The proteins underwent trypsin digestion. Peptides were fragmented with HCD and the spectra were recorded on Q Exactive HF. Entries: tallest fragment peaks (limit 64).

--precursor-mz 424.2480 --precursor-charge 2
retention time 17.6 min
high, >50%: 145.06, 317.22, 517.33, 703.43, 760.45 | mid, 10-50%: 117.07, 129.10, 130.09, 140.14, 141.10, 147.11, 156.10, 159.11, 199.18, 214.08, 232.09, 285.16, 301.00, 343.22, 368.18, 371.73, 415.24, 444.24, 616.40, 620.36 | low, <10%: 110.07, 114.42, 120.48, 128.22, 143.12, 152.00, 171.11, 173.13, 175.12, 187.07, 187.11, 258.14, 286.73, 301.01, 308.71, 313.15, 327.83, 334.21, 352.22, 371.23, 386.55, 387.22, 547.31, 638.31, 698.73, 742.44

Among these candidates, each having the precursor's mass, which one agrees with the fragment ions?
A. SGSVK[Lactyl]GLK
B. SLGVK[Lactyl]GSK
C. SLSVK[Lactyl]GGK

A; SGSVK[Lactyl]GLK. b and y ions matched in the spectrum: 10 for A, 3 for B and 3 for C.

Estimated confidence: probable
Explained peaks: 117.07 (a2), 129.10 (y1-H2O), 130.09 (y1-NH3), 143.12 (internal GL-CO), 145.06 (b2), 147.11 (y1), 159.11 (internal SV-CO), 171.11 (internal GL), 187.11 (internal SV), 214.08 (b3-H2O), 232.09 (b3), 258.14 (internal K[Lactyl]G), 308.71 (y5(2+)), 313.15 (b4-H2O), 317.22 (y3), 343.22 (y6-H2O(2+)), 352.22 (y6(2+)), 371.23 (internal K[Lactyl]GL), 371.73 (y7-H2O(2+)), 387.22 (internal SVK[Lactyl]), 415.24 (p-H2O(2+)), 444.24 (internal GSVK[Lactyl]), 517.33 (y4), 616.40 (y5), 703.43 (y6), 742.44 (y7-H2O), 760.45 (y7)